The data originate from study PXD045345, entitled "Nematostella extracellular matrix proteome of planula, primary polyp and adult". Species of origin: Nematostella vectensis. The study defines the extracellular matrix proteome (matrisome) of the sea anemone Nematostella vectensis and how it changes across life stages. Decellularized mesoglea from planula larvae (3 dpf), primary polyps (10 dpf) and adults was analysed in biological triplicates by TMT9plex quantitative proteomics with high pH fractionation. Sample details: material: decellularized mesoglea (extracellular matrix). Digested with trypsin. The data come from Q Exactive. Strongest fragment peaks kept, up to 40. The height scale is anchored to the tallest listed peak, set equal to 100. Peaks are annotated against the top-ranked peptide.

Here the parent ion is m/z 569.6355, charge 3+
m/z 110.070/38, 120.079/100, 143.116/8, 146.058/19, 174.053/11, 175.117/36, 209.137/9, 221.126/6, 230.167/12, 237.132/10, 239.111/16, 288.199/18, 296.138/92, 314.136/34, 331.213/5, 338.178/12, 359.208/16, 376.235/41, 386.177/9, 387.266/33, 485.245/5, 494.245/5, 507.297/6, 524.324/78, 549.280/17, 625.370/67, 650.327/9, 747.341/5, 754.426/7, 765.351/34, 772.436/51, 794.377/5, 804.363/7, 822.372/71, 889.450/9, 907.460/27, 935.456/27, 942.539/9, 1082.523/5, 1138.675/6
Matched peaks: 175.117 -> y1 +R, 288.199 -> y2 +L, 387.266 -> y3 +V, 524.324 -> y4 +H, 625.370 -> y5 +T, 772.436 -> y6 +F, 942.539 -> y8 +GL, 359.208 -> b1 +(tmt)-E, 549.280 -> b2 +W(kyn), 650.327 -> b3 +T, 765.351 -> b4 +D, 822.372 -> b5 +G, 935.456 -> b6 +L, 1082.523 -> b7 +F, 507.297 -> y4-NH3, 754.426 -> y6-H2O, 747.341 -> b4-H2O, 804.363 -> b5-H2O, 331.213 -> a1, 794.377 -> a5, 907.460 -> a6, 209.137 -> int(HV-CO), 237.132 -> int(HV), 239.111 -> int(TH), 338.178 -> int(THV), 386.177 -> int(FTH), 485.245 -> int(FTHV), 110.070 -> imm(H), 120.079 -> imm(F), 230.167 -> whole tag
Candidate peptides:
* (tmt)-EW(kyn)TDGLFTHVLR: 0.90
Chemical formula: C75[13C]4H120N19[15N]O22; Calculated mass: 1705.8991 Da; Precursor error: -8.4 ppm; Matched intensity: 76%; Bonds covered: 11 of 11; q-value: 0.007; Measured neutral mass: 1705.885 Da